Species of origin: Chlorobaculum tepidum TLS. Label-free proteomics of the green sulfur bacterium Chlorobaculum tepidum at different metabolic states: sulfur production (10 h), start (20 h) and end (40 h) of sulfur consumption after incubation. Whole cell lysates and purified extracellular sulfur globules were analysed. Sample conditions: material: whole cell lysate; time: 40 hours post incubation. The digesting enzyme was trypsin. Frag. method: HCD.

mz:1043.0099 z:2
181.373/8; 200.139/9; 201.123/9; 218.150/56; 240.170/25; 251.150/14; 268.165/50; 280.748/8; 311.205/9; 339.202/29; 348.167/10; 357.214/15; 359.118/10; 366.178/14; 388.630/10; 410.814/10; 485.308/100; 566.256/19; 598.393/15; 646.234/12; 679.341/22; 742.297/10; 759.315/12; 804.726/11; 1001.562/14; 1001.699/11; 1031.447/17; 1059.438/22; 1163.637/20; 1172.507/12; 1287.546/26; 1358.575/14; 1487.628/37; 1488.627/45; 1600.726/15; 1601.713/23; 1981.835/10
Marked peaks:
y2-18: 200.139
b2: 201.123
y2: 218.150
internal HL: 251.150
internal LPG: 268.165
internal PGIA: 339.202
internal DEN: 359.118
internal HLD: 366.178
y5: 485.308
y6: 598.393
b7: 759.315
a9: 1031.447
b9: 1059.438
y11: 1163.637
b11: 1287.546
b12: 1358.575
b13: 1487.628
b13 isotope: 1488.627
Top hit: ISEDENAYHLDAELPGIAK [confident]
Modified residues: none | Calculated mass: 2084.0062 Da | Error: -0.5 ppm | Intensity explained: 66% | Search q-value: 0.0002 | Organism: Chlorobaculum tepidum | Termini: one end was not made by the enzyme